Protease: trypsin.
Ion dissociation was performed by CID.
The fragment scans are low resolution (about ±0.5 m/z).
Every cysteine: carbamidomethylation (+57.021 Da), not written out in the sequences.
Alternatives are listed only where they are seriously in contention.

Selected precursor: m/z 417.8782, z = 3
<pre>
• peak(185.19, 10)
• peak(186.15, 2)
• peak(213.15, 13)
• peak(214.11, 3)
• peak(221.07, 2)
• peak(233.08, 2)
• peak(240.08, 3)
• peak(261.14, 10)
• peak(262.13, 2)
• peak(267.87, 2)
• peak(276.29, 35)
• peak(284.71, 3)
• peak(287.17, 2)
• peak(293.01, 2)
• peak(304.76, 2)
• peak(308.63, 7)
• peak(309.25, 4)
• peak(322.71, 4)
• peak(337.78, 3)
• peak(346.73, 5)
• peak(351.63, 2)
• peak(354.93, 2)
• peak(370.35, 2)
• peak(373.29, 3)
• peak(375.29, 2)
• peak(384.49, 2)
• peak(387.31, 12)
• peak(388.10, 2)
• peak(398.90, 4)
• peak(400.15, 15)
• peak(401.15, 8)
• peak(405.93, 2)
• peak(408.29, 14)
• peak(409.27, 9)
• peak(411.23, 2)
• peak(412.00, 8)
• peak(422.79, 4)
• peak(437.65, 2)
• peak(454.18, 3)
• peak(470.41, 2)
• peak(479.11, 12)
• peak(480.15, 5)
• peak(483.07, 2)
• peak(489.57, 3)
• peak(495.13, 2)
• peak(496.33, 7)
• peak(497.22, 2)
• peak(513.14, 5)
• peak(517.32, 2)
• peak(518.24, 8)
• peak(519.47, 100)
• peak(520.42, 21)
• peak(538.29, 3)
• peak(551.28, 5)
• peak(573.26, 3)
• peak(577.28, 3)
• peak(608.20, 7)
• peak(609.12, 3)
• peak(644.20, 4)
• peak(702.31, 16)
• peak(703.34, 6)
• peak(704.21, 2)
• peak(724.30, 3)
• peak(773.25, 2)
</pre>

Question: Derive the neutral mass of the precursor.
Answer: In daltons, 1250.613, from (m/z − 1.00728) × 3.

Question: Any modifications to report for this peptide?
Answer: The answer is no.

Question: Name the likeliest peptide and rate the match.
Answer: YHVLMEAFGGK - confident, 99%

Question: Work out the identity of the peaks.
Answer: y3 261.14, y4 408.29, y5 479.11, y5 2+ 240.08, y6 608.20, b3 400.15, b4 513.14, b5 644.20, b6 773.25, b6 2+ 387.31, prec-H2O 3+ 412.00, y5 13C 480.15, y6 13C 609.12

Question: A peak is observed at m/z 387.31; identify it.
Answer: m/z 387.31 is b6 2+: the first 6 residues (YHVLME), charge 2+.

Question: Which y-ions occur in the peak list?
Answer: y3, y4, y5 and y6.